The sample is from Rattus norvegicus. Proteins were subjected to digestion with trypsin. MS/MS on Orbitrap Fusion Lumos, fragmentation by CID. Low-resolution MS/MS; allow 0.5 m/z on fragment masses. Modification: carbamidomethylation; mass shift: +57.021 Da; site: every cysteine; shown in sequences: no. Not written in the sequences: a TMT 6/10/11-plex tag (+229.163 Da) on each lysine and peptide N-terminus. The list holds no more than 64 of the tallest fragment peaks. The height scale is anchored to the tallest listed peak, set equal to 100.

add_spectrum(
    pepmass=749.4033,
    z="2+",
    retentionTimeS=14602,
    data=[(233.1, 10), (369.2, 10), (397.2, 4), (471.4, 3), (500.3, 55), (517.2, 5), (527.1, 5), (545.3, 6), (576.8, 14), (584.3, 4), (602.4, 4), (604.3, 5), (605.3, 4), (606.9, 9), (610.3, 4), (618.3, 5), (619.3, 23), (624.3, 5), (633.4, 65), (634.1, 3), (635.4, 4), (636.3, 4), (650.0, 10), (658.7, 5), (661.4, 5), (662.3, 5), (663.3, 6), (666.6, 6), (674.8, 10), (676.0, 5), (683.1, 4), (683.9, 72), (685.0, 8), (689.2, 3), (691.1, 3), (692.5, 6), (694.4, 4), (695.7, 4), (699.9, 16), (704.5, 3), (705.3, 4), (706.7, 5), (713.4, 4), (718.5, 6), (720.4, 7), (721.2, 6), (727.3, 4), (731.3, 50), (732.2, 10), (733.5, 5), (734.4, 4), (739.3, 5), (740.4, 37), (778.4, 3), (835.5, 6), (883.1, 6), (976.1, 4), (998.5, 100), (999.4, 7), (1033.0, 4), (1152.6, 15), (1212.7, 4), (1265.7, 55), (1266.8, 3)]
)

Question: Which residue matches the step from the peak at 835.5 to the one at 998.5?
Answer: Observed difference: 163.0. Matching residue: tyrosine (Y). Residue mass: 163.1.

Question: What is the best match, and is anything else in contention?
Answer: TELFDYPGITL (prob. 0.99)

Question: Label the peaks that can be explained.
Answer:
y2: 233.1
y5: 500.3
a3: 545.3
y6: 663.3
a4: 692.5
b4: 720.4
p-H2O^2: 740.4
y7: 778.4
b5: 835.5
b6: 998.5
b6 M+1: 999.4
b8: 1152.6
b9: 1265.7
b9 M+1: 1266.8

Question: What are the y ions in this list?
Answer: y2, y5, y6 and y7.

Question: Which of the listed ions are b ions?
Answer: b4, b5, b6, b8 and b9.

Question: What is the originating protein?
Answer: Dehydrogenase/reductase (SDR family) member 7 (Dhrs7l1, Q6I7R1), residues 218 to 228.

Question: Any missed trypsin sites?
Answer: No.